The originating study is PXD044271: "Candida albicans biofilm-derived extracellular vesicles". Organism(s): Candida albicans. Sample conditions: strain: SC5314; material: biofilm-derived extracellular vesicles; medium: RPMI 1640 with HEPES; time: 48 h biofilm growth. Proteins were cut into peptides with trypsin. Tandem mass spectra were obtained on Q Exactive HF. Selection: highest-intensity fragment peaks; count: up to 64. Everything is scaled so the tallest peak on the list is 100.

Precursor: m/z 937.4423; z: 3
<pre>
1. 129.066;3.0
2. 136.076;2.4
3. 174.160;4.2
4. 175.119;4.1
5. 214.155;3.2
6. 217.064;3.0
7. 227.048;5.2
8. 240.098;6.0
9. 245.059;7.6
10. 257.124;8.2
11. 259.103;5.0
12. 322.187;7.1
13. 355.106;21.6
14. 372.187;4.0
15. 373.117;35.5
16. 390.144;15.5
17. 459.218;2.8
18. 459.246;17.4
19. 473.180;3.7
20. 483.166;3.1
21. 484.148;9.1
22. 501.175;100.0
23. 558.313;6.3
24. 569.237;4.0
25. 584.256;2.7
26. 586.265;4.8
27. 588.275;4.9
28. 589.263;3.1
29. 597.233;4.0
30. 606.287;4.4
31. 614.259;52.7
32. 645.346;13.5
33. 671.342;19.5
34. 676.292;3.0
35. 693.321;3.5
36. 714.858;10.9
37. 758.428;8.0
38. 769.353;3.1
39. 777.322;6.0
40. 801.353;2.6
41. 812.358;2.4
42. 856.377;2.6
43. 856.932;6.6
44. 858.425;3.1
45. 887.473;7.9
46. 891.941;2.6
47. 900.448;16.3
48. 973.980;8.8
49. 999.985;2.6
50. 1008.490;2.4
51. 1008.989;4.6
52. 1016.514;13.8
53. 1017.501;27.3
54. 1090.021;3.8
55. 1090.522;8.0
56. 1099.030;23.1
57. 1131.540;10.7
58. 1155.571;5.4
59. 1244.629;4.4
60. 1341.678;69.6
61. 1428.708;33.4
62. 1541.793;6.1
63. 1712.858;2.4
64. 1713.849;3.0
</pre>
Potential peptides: {"C[+39.9949]TQQLYSFSGNLSPLDEELSVHFR": "75%"}
Neutral mass: 2809.305 Da
Peaks accounted for:
136.08: immonium Y
175.12: y1
217.06: a2
227.05: b2-18
245.06: b2
257.12: internal-QQ
259.10: internal-SGN
322.19: y2
355.11: b3-18
372.19: internal-SGNL
373.12: b3
459.25: y3
473.18: a4
483.17: b4-18
484.15: b4-17
501.18: b4
558.31: y4
584.26: internal-PLDEE
586.27: a5
597.23: b5-17
614.26: b5
645.35: y5
671.34: y11^2
714.86: y12^2
758.43: y6
777.32: b6
856.93: y15^2
887.47: y7
891.94: y16-17^2
900.45: y16^2
973.98: y17^2
1008.49: y18-18^2
1008.99: y18-17^2
1016.51: y8
1017.50: y18^2
1090.02: y19-18^2
1090.52: y19-17^2
1099.03: y19^2
1131.54: y9
1155.57: y20^2
1244.63: y10
1341.68: y11
1428.71: y12
1541.79: y13
1712.86: y15
1713.85: y15+i